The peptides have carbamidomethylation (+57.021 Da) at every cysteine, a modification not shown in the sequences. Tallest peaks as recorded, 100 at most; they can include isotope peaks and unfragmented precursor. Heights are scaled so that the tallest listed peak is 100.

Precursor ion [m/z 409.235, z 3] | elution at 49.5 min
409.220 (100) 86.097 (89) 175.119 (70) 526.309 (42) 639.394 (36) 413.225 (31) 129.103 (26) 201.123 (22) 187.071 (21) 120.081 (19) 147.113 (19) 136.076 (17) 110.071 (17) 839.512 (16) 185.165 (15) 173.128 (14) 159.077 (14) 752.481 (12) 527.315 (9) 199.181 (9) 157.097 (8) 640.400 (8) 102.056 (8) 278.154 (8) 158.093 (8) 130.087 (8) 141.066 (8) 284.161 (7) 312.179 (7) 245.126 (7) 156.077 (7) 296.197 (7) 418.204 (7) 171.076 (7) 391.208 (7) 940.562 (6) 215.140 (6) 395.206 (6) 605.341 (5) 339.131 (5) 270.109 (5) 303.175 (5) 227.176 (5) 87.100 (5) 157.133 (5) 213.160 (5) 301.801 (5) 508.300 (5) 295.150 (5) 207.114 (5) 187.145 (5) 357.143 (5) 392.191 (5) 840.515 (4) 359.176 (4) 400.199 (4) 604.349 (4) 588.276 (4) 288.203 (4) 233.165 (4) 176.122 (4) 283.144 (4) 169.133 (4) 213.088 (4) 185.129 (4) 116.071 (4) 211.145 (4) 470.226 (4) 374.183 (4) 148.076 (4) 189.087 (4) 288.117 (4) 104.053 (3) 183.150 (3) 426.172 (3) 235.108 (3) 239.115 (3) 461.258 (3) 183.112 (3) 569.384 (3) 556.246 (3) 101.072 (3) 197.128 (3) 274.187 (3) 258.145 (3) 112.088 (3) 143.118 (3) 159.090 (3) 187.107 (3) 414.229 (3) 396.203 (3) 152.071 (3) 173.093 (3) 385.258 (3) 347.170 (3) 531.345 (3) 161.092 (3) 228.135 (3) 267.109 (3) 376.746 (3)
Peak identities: 86.097 (imm L/I) | 175.119 (y1) | 526.309 (y4) | 639.394 (y5) | 413.225 (y3) | 129.103 (a2) | 201.123 (int. SL) | 187.071 (int. GE) | 110.071 (imm H) | 839.512 (y7) | 173.128 (int. SL-CO) | 159.077 (int. GE-CO) | 752.481 (y6) | 527.315 (y4 isotope) | 199.181 (int. LL-CO) | 157.097 (b2) | 640.400 (y5 isotope) | 102.056 (imm E) | 158.093 (y1-NH3) | 312.179 (y2) | 171.076 (int. TS-H2O) | 940.562 (y8) | 215.140 (int. LT) | 270.109 (int. GET-H2O) | 227.176 (int. LL) | 87.100 (imm L/I isotope) | 508.300 (y4-H2O) | 295.150 (y2-NH3) | 207.114 (y3++) | 187.145 (int. LT-CO) | 840.515 (y7 isotope) | 176.122 (y1 isotope) | 148.076 (y2-NH3++) | 189.087 (int. TS) | 288.117 (int. GET) | 239.115 (int. TH) | 183.112 (int. SL-H2O) | 197.128 (int. LT-H2O) | 258.145 (a3) | 112.088 (imm R-NH3) | 414.229 (y3 isotope) | 396.203 (y3-NH3) | 161.092 (int. TS-CO) | 376.746 (y6++)
Likeliest peptide: VGETSLLLTHR (0.99)
Modified residues: none; Chemical formula: C53H92N16O17; Calculated monoisotopic mass: 1224.6826 Da; Explained intensity: 59%; Bonds covered: 9 of 10; Order taken from the database: V1-G2

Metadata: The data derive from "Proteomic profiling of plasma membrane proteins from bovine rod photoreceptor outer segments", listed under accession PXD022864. Species listed for the study: Bos taurus and Mus musculus. Experimental condition: material: retina serial section; section number: 3. Digestion enzyme: trypsin. Spectra were recorded on Q Exactive HF using HCD fragmentation.